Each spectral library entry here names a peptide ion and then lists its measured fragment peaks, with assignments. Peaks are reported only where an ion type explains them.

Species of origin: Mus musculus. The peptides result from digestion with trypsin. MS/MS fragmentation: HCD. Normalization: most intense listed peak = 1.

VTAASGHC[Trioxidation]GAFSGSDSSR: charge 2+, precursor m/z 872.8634
112.087;0.06 imm R-17
120.081;0.11 imm F
175.119;0.22 y1
183.113;0.10 b2-18
201.124;0.05 b2
254.150;0.17 b3-18
262.152;0.11 y2
349.183;0.26 y3
433.115;0.04 internal SGHC[Trioxidation]
464.211;0.04 y4
551.244;0.11 y5
590.256;0.03 y6-18
596.316;0.05 a7
608.265;0.53 y6
624.310;0.06 b7
677.285;0.12 y7-18
695.296;1.00 y7
701.769;0.12 y14^2
728.281;0.05 y15-18^2
775.305;0.12 b8
814.318;0.04 b9-18
824.353;0.11 y8-18
832.326;0.10 b9
842.365;0.81 y8
875.367;0.16 a10
903.365;0.15 b10
913.401;0.14 y9
970.424;0.36 y10
1121.412;0.05 y11
Match confidence: 90%